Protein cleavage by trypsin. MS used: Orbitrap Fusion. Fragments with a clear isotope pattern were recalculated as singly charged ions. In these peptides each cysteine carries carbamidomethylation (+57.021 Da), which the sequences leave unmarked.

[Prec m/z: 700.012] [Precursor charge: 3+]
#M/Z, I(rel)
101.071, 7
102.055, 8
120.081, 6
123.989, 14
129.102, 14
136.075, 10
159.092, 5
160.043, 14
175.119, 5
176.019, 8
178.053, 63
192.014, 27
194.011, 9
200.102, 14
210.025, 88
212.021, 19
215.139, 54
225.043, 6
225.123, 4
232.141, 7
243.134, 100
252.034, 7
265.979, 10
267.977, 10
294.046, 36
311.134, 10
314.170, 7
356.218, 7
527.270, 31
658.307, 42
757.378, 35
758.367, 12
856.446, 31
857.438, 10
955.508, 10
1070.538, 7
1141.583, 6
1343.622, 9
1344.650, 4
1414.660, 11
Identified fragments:
175.119 → y1 +R
232.141 → y2 +G
527.270 → y5 +GTH
658.307 → y6 +M
757.378 → y7 +V
856.446 → y8 +V
955.508 → y9 +V
1070.538 → y10 +D
1141.583 → y11 +A
1343.622 → y13 +SD
1414.660 → y14 +A
243.134 → b2 +IE
356.218 → b3 +L
225.123 → b2-H2O
215.139 → a2
200.102 → int AQ
314.170 → int LEA
101.071 → Imm-Q
102.055 → Imm-E
Possible identities: {"IELEAQASDADVVVMGTHGR": "near certain"}
Formula: C87H144N26O32S | Theoretical neutral mass: 2097.0161 Da | Intensity explained: 51% | Backbone bonds with an ion: 13 of 19 | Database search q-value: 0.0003